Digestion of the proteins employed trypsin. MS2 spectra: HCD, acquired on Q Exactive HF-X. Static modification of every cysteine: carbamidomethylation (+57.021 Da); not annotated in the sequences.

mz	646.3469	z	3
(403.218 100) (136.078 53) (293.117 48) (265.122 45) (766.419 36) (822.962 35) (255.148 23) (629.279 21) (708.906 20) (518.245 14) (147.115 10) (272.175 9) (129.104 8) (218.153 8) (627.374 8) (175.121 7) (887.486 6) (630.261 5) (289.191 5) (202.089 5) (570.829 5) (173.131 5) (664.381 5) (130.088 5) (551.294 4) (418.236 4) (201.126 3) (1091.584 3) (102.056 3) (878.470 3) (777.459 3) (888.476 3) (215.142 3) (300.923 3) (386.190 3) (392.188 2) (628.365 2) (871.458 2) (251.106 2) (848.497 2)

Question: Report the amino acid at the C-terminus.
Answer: It is lysine (K).

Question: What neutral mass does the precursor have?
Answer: 1936.019 Da. Working: subtract the proton mass 1.00728 from the m/z, then multiply by 3.

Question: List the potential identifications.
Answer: YEIN(deam)YIIRPNIEEAAK, 0.99

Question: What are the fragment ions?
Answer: 102.056: imm E, 129.104: y1-H2O, 130.088: y1-NH3, 136.078: imm Y, 147.115: y1, 201.126: y2-NH3, 218.153: y2, 265.122: a2, 289.191: y3, 293.117: b2, 392.188: internal IN(deam)Y, 418.236: y4, 570.829: y10++, 627.374: y11++, 708.906: y12++, 766.419: y13++, 822.962: y14++, 871.458: y8, 887.486: y15++

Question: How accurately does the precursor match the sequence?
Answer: From the calculated m/z, 646.3387, an error of +12.7 ppm follows.